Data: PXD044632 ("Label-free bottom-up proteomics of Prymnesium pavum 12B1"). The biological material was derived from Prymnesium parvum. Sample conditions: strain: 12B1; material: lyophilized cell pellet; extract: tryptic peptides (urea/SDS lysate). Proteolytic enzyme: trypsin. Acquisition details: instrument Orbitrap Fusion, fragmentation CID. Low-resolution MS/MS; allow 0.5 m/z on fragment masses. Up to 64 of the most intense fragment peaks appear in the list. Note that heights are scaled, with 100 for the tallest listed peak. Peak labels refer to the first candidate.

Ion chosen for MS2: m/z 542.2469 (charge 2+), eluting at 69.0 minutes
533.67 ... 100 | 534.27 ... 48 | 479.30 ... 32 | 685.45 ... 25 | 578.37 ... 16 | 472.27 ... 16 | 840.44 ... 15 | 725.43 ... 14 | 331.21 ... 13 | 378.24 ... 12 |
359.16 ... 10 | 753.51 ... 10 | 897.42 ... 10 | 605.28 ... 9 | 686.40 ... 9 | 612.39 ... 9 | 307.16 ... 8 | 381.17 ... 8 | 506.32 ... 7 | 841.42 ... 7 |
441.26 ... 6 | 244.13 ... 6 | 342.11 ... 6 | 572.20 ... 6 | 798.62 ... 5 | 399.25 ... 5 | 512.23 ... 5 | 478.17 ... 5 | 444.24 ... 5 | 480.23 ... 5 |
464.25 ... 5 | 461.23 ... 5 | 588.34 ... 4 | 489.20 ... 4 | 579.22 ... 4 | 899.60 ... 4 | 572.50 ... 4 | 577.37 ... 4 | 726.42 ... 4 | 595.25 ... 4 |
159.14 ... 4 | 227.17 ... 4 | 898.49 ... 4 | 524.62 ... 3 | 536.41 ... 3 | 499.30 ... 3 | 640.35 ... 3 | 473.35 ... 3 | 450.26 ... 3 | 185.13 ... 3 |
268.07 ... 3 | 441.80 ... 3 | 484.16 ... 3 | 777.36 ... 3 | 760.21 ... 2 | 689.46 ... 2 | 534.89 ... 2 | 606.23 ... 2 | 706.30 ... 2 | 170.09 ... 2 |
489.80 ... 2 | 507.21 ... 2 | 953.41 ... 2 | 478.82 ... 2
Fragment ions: b2 at 244.13, y2 at 307.16, a3 at 331.21, b3 at 359.16, y3 at 378.24, y4-H2O at 461.23, y4 at 479.30, y4 M+1 at 480.23, b4 at 506.32, b4 M+1 at 507.21, precursor-H2O++ at 533.67, y5 at 578.37, y5 M+1 at 579.22, b5 at 605.28, b5 M+1 at 606.23, b6 at 706.30, y6 at 725.43, y6 M+1 at 726.42, b7 at 777.36, y7 at 840.44, y7 M+1 at 841.42, y8 at 897.42, y8 M+1 at 898.49
Best match: WGDFVTAC[Carbamidomethyl]K
Confidence: confident
PTMs: carbamidomethylation on C8
Monoisotopic mass: 1082.4855 Da
Precursor mass error: -5.8 ppm
Share of listed intensity explained: 54%
Neutral mass: 1082.479 Da
Order not shown by the fragments: C8-K9